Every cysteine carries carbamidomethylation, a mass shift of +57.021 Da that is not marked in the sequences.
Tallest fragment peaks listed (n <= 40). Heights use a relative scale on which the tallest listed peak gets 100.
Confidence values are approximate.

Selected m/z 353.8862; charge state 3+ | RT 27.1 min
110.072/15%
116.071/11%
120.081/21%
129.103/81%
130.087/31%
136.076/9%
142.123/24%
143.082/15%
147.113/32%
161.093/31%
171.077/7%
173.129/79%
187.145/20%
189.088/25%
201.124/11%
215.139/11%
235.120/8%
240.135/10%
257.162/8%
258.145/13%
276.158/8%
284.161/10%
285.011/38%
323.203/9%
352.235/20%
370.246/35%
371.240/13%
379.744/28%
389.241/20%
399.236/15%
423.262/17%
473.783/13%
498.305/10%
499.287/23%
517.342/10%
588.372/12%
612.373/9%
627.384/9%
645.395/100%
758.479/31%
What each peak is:
mz,ion
147.113,y1 +K
276.158,y2 +E
389.241,y3 +L
517.342,y4 +K
588.372,y5 +A
645.395,y6 +G
323.203,y6++
758.479,y7 +L
379.744,y7++
423.262,y8++ +S
473.783,y9++ +T
215.139,b2 +IT
129.103,y1-H2O
130.087,y1-NH3
258.145,y2-H2O
627.384,y6-H2O
284.161,b3-H2O
187.145,a2
161.093,internal TS-CO
171.077,internal TS-H2O
173.129,internal SL-CO
189.088,internal TS
201.124,internal SL
257.162,internal GAK
370.246,internal LGAK
Proposed peptide: ITSLGAKLEK
P(correct): 0.99
Calculated monoisotopic mass: 1058.6336 Da
Mass error: +3.0 ppm
Explained intensity: 73%
From protein: Asialoglycoprotein receptor 2 (ASGR2, P07307)
Residues: 125-134
Observed mass: 1058.637 Da
Residues the ladder does not order: none

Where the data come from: Sample origin: Homo sapiens. Digestion was done with trypsin. The experiment used HCD for fragmentation.